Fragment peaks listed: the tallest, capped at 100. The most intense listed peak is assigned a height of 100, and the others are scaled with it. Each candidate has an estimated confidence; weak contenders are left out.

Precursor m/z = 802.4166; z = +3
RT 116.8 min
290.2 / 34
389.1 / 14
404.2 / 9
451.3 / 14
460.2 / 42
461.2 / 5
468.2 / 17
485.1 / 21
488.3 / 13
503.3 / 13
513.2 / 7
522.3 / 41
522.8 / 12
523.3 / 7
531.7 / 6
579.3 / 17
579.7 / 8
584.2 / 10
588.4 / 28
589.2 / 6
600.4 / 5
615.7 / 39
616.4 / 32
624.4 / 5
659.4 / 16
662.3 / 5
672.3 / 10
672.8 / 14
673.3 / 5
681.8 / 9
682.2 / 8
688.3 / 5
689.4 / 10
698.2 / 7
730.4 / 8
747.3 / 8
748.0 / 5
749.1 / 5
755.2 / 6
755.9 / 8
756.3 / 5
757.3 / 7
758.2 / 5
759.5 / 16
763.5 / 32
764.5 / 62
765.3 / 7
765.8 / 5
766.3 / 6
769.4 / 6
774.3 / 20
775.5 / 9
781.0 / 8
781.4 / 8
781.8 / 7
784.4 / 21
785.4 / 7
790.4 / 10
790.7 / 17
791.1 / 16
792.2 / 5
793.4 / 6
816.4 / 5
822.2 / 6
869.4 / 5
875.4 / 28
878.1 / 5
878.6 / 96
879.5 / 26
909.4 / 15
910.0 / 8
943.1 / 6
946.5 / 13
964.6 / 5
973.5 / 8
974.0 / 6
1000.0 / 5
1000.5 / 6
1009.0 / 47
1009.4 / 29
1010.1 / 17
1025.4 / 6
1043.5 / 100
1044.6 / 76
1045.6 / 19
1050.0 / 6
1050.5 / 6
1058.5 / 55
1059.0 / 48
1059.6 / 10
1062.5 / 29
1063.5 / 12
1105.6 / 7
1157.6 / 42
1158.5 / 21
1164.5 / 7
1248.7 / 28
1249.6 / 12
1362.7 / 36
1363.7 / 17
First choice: (+304.21)-VVIFDPSWNPATDAQAVDR - 0.99
Modified residues: a TMTpro tag on the N-terminus
Theoretical neutral mass: 2404.2348 Da
Precursor mass error: -2.8 ppm
Intensity explained: 64%
Cleavages seen: 16 of 18
Observed mass: 2404.228 Da
Peak identities: {"y2": 290.2, "y3": 389.1, "y4": 460.2, "y5": 588.4, "y6": 659.4, "y7": 774.3, "y8": 875.4, "y9": 946.5, "y10": 1043.5, "y10^2+": 522.3, "y11": 1157.6, "y11^2+": 579.3, "y12^2+": 672.3, "y14^2+": 764.5, "b1": 404.2, "b2": 503.3, "b3": 616.4, "b4": 763.5, "b5": 878.6, "b7": 1062.5, "b8": 1248.7, "b9": 1362.7, "b9^2+": 681.8, "b10^2+": 730.4, "b12^2+": 816.4, "b14^2+": 909.4, "b15^2+": 973.5, "b16^2+": 1009.0, "b17^2+": 1058.5, "b15-H2O^2+": 964.6, "b16-H2O^2+": 1000.0, "y4 M+1": 461.2, "y5 M+1": 589.2, "y7 M+1": 775.5, "b5 M+1": 879.5, "y10 M+1": 1044.6, "b7 M+1": 1063.5, "y11 M+1": 1158.5, "b8 M+1": 1249.6, "b9 M+1": 1363.7}

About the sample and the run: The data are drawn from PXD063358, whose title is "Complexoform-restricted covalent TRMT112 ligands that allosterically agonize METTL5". organism=Homo sapiens. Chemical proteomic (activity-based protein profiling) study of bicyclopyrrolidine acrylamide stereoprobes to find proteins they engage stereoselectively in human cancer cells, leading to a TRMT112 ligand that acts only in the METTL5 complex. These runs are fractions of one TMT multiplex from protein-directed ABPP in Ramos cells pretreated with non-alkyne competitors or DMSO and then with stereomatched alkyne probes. The enzyme used for digestion was trypsin. Ions fragmented via CID. Fragments were measured at unit resolution, so match them within 0.5 m/z.